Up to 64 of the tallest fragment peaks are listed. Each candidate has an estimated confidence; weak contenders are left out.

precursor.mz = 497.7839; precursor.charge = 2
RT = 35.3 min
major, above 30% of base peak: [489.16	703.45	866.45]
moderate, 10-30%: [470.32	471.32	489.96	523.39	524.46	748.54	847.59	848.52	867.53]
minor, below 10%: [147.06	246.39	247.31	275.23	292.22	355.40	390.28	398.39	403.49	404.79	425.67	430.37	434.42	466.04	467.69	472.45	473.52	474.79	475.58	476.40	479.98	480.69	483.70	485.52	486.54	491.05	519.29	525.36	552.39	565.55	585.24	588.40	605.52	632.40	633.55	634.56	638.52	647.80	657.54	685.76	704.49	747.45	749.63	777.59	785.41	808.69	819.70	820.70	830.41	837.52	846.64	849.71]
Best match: KYALETAAK
Confidence: 0.99
Not ruled out: none
Error: +3.8 ppm
Intensity explained: 51%
Protein match: Glutathione hydrolase proenzyme (ggt, A0A154IMQ6)
Location: 344-352
Residues the ladder does not order: T6-A7
Ion assignments: y1 (147.06), y4 (390.28), y5 (519.29), y6 (632.40), y7 (703.45), y8 (866.45), b2 (292.22), b7 (777.59), b2-17 (275.23), b5-17 (588.40), b8-18 (830.41), precursor-18^2 (489.16), y6 13C (633.55), y7 13C (704.49), y8 13C (867.53)

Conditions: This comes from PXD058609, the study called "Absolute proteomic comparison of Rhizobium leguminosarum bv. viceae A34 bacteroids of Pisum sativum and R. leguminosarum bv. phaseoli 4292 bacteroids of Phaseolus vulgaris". Conditions of this sample: material: root nodule bacteroids. Proteolytic enzyme: trypsin. Instrument: LTQ Orbitrap; fragmentation: CID. Expect fragment mass errors of up to 0.5 m/z.